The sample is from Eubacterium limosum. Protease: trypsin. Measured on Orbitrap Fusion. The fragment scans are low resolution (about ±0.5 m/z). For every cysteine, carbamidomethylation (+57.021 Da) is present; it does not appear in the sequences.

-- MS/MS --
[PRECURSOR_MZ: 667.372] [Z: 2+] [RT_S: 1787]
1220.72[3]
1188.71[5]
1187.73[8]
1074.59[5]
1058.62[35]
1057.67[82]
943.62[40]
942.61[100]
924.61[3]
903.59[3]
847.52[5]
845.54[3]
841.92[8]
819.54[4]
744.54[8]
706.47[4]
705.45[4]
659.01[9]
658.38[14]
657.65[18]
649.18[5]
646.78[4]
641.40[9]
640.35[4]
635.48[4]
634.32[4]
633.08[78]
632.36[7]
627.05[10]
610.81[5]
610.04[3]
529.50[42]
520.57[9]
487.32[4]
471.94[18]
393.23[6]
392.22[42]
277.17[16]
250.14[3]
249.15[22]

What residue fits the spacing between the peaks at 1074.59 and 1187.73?
The gap is 113.14, which matches leucine or isoleucine (L/I), residue mass 113.08.

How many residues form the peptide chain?
It contains 12 residues.

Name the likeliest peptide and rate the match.
1. IYDPTSGLQVLK (99%)

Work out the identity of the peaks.
a2 (249.15), b2 (277.17), b3 (392.22), b3+i (393.23), y9(2+) (471.94), y4 (487.32), y10-H2O(2+) (520.57), y10(2+) (529.50), y11(2+) (610.81), parent-H2O(2+) (658.38), a7 (706.47), y7 (744.54), a8 (819.54), y8 (845.54), b8 (847.52), y9-H2O (924.61), y9 (942.61), y9+i (943.62), y10 (1057.67), y10+i (1058.62), b10 (1074.59), b11 (1187.73), b11+i (1188.71), y11 (1220.72)

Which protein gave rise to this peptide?
Glycosyltransferase 2-like domain-containing protein (B2M23_07295, A0AAC9QTI8), residues 149 to 160.

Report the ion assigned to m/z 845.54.
The m/z 845.54 peak is y8, meaning the last 8 residues (TSGLQVLK), charge 1+.

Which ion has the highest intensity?
The peak at m/z 942.61 is y9: the last 9 residues (PTSGLQVLK), charge 1+.